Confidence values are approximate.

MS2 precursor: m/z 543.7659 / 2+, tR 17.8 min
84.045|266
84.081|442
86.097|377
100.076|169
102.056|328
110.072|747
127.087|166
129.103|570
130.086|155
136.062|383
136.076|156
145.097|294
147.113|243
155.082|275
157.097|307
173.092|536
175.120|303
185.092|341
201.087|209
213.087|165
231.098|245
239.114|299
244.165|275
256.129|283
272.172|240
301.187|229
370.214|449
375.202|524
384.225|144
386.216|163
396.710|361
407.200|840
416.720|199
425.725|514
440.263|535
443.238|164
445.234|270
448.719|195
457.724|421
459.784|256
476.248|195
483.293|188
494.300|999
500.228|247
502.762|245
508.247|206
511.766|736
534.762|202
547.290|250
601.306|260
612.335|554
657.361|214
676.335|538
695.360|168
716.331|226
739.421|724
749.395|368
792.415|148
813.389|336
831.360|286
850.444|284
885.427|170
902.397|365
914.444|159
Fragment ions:
147.113 y1 +K
244.165 y2 +P
301.187 y3 +G
547.290 y5 +VM(ox)
676.335 y6 +E
813.389 y7 +H
407.200 y7++
914.444 y8 +T
457.724 y8++
508.247 y9++ +T
173.092 b2 +AT
129.103 y1-H2O
130.086 y1-NH3
384.225 y4-CH4SO
483.293 y5-CH4SO
612.335 y6-CH4SO
749.395 y7-CH4SO
375.202 y7-CH4SO++
850.444 y8-CH4SO
425.725 y8-CH4SO++
448.719 y8-H2O++
476.248 y9-CH4SO++
155.082 b2-H2O
256.129 b3-H2O
145.097 a2
511.766 precursor-CH4SO++
534.762 precursor-H2O++
84.045 immonium E-H2O
84.081 immonium K-NH3
102.056 immonium E
110.072 immonium H
Ranked matches:
- ATTHEVM(ox)GPK - almost certain
Modifications: oxidation on M7 | Precursor mass error: -0.3 ppm | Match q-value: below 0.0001 | Protein match: Clathrin coat assembly protein AP180 (Snap91, Q61548) | Protein positions: 29-38 | Protein's organism: Mus musculus

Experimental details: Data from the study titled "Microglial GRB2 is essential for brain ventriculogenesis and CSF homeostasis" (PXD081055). The sample comes from Mus musculus. Recorded for this sample: material: whole brain; genotype: microglia-specific Grb2 knockout (Cx3cr1-Cre Grb2 fl/fl); health: hydrocephalus. Cleaved with trypsin. The peptide ions were fragmented by HCD; the mass spectrometer was Q Exactive Plus.